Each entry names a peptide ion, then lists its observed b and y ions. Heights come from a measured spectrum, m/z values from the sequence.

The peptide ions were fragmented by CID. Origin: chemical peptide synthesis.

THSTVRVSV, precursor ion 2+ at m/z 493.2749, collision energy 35
```
* 239.114 -> 53 (b(2))
* 326.146 -> 7 (b(3))
* 341.685 -> 2 (b(6)^2)
* 391.219 -> 7 (b(7)^2)
* 434.735 -> 19 (b(8)^2)
* 442.751 -> 19 (y(8)^2)
* 460.288 -> 5 (y(4))
* 559.356 -> 3 (y(5))
* 660.404 -> 19 (y(6))
* 747.436 -> 100 (y(7))
```

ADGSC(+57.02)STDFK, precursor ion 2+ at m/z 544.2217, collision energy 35
```
* 187.071 -> 22 (b(2))
* 244.093 -> 4 (b(3))
* 294.181 -> 78 (y(2))
* 331.125 -> 11 (b(4))
* 379.163 -> 7 (y(6)^2)
* 409.208 -> 19 (y(3))
* 451.190 -> 56 (y(8)^2)
* 491.155 -> 11 (b(5))
* 508.703 -> 41 (y(9)^2)
* 510.256 -> 22 (y(4))
* 597.288 -> 59 (y(5))
* 679.235 -> 4 (b(7))
* 757.319 -> 100 (y(6))
* 794.262 -> 56 (b(8))
* 844.351 -> 19 (y(7))
* 901.372 -> 85 (y(8))
* 941.331 -> 11 (b(9))
```

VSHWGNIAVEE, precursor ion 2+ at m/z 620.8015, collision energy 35
```
* 277.103 -> 18 (y(2))
* 324.167 -> 1 (b(3))
* 376.171 -> 8 (y(3))
* 433.219 -> 4 (b(8)^2)
* 447.209 -> 11 (y(4))
* 482.754 -> 9 (b(9)^2)
* 510.246 -> 2 (b(4))
* 547.275 -> 51 (b(10)^2)
* 560.293 -> 3 (y(5))
* 567.267 -> 2 (b(5))
* 681.310 -> 5 (b(6))
* 731.357 -> 2 (y(7))
* 794.394 -> 27 (b(7))
* 865.432 -> 36 (b(8))
* 917.436 -> 3 (y(8))
* 964.500 -> 100 (b(9))
* 1093.542 -> 14 (b(10))
```

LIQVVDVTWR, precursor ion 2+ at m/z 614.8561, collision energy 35
```
* 227.175 -> 13 (b(2))
* 355.234 -> 40 (b(3))
* 361.198 -> 29 (y(2))
* 388.208 -> 2 (y(6)^2)
* 454.302 -> 35 (b(4))
* 462.246 -> 44 (y(3))
* 501.772 -> 100 (y(8)^2)
* 553.371 -> 38 (b(5))
* 558.314 -> 5 (y(9)^2)
* 561.314 -> 17 (y(4))
* 668.398 -> 12 (b(6))
* 676.341 -> 70 (y(5))
* 767.466 -> 24 (b(7))
* 775.410 -> 71 (y(6))
* 868.514 -> 21 (b(8))
* 874.478 -> 59 (y(7))
* 1002.537 -> 43 (y(8))
* 1054.593 -> 3 (b(9))
```

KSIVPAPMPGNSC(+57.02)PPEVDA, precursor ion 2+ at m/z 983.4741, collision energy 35
```
* 329.218 -> 2 (b(3))
* 428.287 -> 28 (b(4))
* 525.340 -> 2 (b(5))
* 530.246 -> 6 (y(5))
* 596.377 -> 21 (b(6))
* 627.298 -> 100 (y(6))
* 670.328 -> 3 (b(13)^2)
* 693.429 -> 2 (b(7))
* 767.381 -> 6 (b(15)^2)
* 787.329 -> 10 (y(7))
* 824.470 -> 83 (b(8))
* 831.903 -> 23 (b(16)^2)
* 874.361 -> 7 (y(8))
* 881.437 -> 60 (b(17)^2)
* 921.523 -> 6 (b(9))
* 938.950 -> 48 (b(18)^2)
* 1045.426 -> 2 (y(10))
* 1092.587 -> 7 (b(11))
* 1142.478 -> 66 (y(11))
* 1179.619 -> 10 (b(12))
* 1339.650 -> 87 (b(13))
* 1370.572 -> 25 (y(13))
* 1436.703 -> 4 (b(14))
* 1441.609 -> 2 (y(14))
* 1538.661 -> 45 (y(15))
* 1637.730 -> 9 (y(16))
```

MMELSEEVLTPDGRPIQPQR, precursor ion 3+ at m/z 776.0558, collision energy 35
```
* 263.088 -> 7 (b(2))
* 369.716 -> 1 (y(6)^2)
* 392.131 -> 13 (b(3))
* 400.230 -> 3 (y(3))
* 476.278 -> 21 (y(8)^2)
* 505.215 -> 9 (b(4))
* 528.289 -> 3 (y(4))
* 533.791 -> 3 (y(9)^2)
* 592.247 -> 7 (b(5))
* 632.841 -> 100 (y(11)^2)
* 641.373 -> 1 (y(5))
* 689.383 -> 72 (y(12)^2)
* 721.290 -> 8 (b(6))
* 738.426 -> 20 (y(6))
* 794.871 -> 9 (b(14)^2)
* 803.439 -> 39 (y(14)^2)
* 850.332 -> 5 (b(7))
* 867.960 -> 43 (y(15)^2)
* 911.476 -> 84 (y(16)^2)
* 949.401 -> 11 (b(8))
* 951.548 -> 8 (y(8))
* 968.018 -> 40 (y(17)^2)
* 1062.485 -> 17 (b(9))
* 1163.628 -> 12 (y(10))
```

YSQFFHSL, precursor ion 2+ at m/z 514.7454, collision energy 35
```
* 219.134 -> 8 (y(2))
* 251.103 -> 42 (b(2))
* 252.134 -> 5 (y(4)^2)
* 356.193 -> 35 (y(3))
* 379.161 -> 15 (b(3))
* 389.698 -> 35 (y(6)^2)
* 405.682 -> 3 (b(6)^2)
* 433.214 -> 6 (y(7)^2)
* 449.198 -> 63 (b(7)^2)
* 503.261 -> 46 (y(4))
* 526.230 -> 15 (b(4))
* 650.330 -> 100 (y(5))
* 673.298 -> 17 (b(5))
* 778.388 -> 82 (y(6))
* 810.357 -> 13 (b(6))
* 865.420 -> 29 (y(7))
* 897.389 -> 8 (b(7))
```

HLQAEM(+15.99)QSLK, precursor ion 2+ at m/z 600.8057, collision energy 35
```
* 251.150 -> 57 (b(2))
* 260.197 -> 4 (y(2))
* 347.229 -> 4 (y(3))
* 379.209 -> 6 (b(3))
* 411.705 -> 1 (y(7)^2)
* 427.695 -> 4 (b(7)^2)
* 450.246 -> 6 (b(4))
* 471.211 -> 6 (b(8)^2)
* 475.287 -> 5 (y(4))
* 475.734 -> 4 (y(8)^2)
* 527.753 -> 6 (b(9)^2)
* 532.276 -> 17 (y(9)^2)
* 579.289 -> 27 (b(5))
* 622.323 -> 10 (y(5))
* 726.324 -> 5 (b(6))
* 751.365 -> 10 (y(6))
* 822.403 -> 47 (y(7))
* 854.383 -> 5 (b(7))
* 941.415 -> 5 (b(8))
* 950.461 -> 100 (y(8))
* 1054.499 -> 15 (b(9))
* 1063.545 -> 26 (y(9))
```

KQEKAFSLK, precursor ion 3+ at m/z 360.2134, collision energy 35
```
* 147.113 -> 40 (y(1))
* 283.171 -> 60 (y(5)^2)
* 347.229 -> 80 (y(3))
* 466.764 -> 100 (b(8)^2)
* 475.769 -> 100 (y(8)^2)
* 494.297 -> 60 (y(4))
* 514.298 -> 40 (b(4))
* 565.334 -> 40 (y(5))
```

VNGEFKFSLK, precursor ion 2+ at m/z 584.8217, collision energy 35
```
* 214.119 -> 11 (b(2))
* 260.197 -> 4 (y(2))
* 271.140 -> 5 (b(3))
* 311.700 -> 2 (y(5)^2)
* 338.177 -> 2 (b(6)^2)
* 347.229 -> 11 (y(3))
* 385.234 -> 7 (y(6)^2)
* 400.183 -> 8 (b(4))
* 411.711 -> 2 (b(7)^2)
* 455.227 -> 2 (b(8)^2)
* 478.266 -> 35 (y(8)^2)
* 494.297 -> 25 (y(4))
* 511.769 -> 3 (b(9)^2)
* 535.287 -> 100 (y(9)^2)
* 547.251 -> 5 (b(5))
* 622.392 -> 14 (y(5))
* 675.346 -> 4 (b(6))
* 769.461 -> 38 (y(6))
* 822.414 -> 5 (b(7))
* 898.503 -> 9 (y(7))
* 909.446 -> 6 (b(8))
* 955.525 -> 59 (y(8))
* 1022.531 -> 15 (b(9))
* 1069.568 -> 6 (y(9))
```

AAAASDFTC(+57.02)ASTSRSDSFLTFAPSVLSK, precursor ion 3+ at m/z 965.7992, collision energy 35
```
* 285.156 -> 1 (b(4))
* 315.695 -> 2 (y(6)^2)
* 347.229 -> 4 (y(3))
* 372.188 -> 1 (b(5))
* 446.297 -> 4 (y(4))
* 487.215 -> 6 (b(6))
* 531.813 -> 3 (y(10)^2)
* 533.329 -> 3 (y(5))
* 630.382 -> 64 (y(6))
* 634.283 -> 12 (b(7))
* 648.864 -> 2 (y(12)^2)
* 699.309 -> 9 (b(14)^2)
* 701.419 -> 57 (y(7))
* 706.377 -> 2 (y(13)^2)
* 735.331 -> 7 (b(8))
* 742.825 -> 7 (b(15)^2)
* 749.893 -> 6 (y(14)^2)
* 800.339 -> 12 (b(16)^2)
* 827.944 -> 12 (y(15)^2)
* 843.855 -> 10 (b(17)^2)
* 848.488 -> 79 (y(8))
* 871.460 -> 23 (y(16)^2)
* 895.361 -> 25 (b(9))
* 917.389 -> 22 (b(18)^2)
* 921.983 -> 22 (y(17)^2)
* 949.535 -> 100 (y(9))
* 973.931 -> 5 (b(19)^2)
* 1001.018 -> 15 (y(19)^2)
* 1024.455 -> 55 (b(20)^2)
* 1053.431 -> 12 (b(11))
* 1062.619 -> 36 (y(10))
* 1081.033 -> 27 (y(20)^2)
* 1097.989 -> 34 (b(21)^2)
* 1131.557 -> 39 (y(21)^2)
* 1133.508 -> 69 (b(22)^2)
* 1154.478 -> 6 (b(12))
* 1182.034 -> 10 (b(23)^2)
* 1205.091 -> 27 (y(22)^2)
* 1209.688 -> 11 (y(11))
* 1225.550 -> 7 (b(24)^2)
* 1241.510 -> 9 (b(13))
* 1262.605 -> 41 (y(23)^2)
* 1275.084 -> 5 (b(25)^2)
* 1296.720 -> 15 (y(12))
* 1306.121 -> 62 (y(24)^2)
* 1331.626 -> 16 (b(26)^2)
* 1341.639 -> 26 (y(25)^2)
* 1375.142 -> 5 (b(27)^2)
* 1377.158 -> 11 (y(26)^2)
* 1397.611 -> 3 (b(14))
* 1411.747 -> 4 (y(13))
* 1412.677 -> 2 (y(27)^2)
* 1498.779 -> 4 (y(14))
* 1599.670 -> 3 (b(16))
* 1686.702 -> 4 (b(17))
* 1833.771 -> 1 (b(18))
```

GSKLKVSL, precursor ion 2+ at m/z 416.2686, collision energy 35
```
* 132.102 -> 13 (y(1))
* 145.061 -> 4 (b(2))
* 219.134 -> 50 (y(2))
* 273.156 -> 8 (b(3))
* 307.205 -> 6 (b(6)^2)
* 318.202 -> 9 (y(3))
* 344.242 -> 59 (y(6)^2)
* 350.721 -> 40 (b(7)^2)
* 386.240 -> 31 (b(4))
* 387.758 -> 28 (y(7)^2)
* 446.297 -> 37 (y(4))
* 514.335 -> 18 (b(5))
* 559.381 -> 100 (y(5))
* 613.403 -> 42 (b(6))
* 687.476 -> 17 (y(6))
* 700.435 -> 22 (b(7))
```

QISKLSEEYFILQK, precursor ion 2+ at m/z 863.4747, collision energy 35
```
* 388.255 -> 38 (y(3))
* 501.340 -> 12 (y(4))
* 535.282 -> 12 (y(8)^2)
* 570.361 -> 12 (b(5))
* 648.408 -> 38 (y(5))
* 699.387 -> 25 (y(11)^2)
* 742.903 -> 62 (y(12)^2)
* 786.436 -> 12 (b(7))
* 790.422 -> 25 (b(13)^2)
* 799.445 -> 100 (y(13)^2)
* 811.471 -> 38 (y(6))
* 940.514 -> 25 (y(7))
* 1069.556 -> 25 (y(8))
* 1156.589 -> 100 (y(9))
* 1269.672 -> 50 (y(10))
* 1338.694 -> 25 (b(11))
* 1484.800 -> 25 (y(12))
```